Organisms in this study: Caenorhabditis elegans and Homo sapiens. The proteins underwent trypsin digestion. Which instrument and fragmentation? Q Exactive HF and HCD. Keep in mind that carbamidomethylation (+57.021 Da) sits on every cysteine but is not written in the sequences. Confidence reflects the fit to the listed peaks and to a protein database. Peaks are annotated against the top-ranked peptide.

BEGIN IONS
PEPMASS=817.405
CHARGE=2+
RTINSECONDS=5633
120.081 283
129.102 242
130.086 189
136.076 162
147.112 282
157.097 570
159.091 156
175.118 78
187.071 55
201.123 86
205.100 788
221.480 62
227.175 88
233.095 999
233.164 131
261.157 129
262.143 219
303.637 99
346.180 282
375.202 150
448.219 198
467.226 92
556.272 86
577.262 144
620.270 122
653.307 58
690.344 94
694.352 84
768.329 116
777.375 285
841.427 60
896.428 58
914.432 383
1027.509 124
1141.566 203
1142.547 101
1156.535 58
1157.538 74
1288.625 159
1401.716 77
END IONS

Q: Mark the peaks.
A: [(233.095, "b2"), (205.100, "a2"), (914.432, "y7"), (777.375, "y6"), (120.081, "imm F"), (147.112, "y1"), (346.180, "b3"), (129.102, "y1-H2O"), (262.143, "y2"), (1141.566, "y9"), (448.219, "y3"), (130.086, "y1-NH3"), (1288.625, "y10"), (159.091, "imm W"), (375.202, "LFN internal"), (577.262, "y4"), (233.164, "LF-CO internal"), (261.157, "LF internal"), (1027.509, "y8"), (690.344, "y5"), (467.226, "HSLE internal"), (201.123, "SL internal"), (1401.716, "y11"), (896.428, "y7-H2O")]

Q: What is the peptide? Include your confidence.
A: TMLFNIHSLEWDK (confidence 99%)

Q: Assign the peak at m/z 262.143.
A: m/z 262.143 is identified as y2, representing the last 2 residues (DK), charge 1+.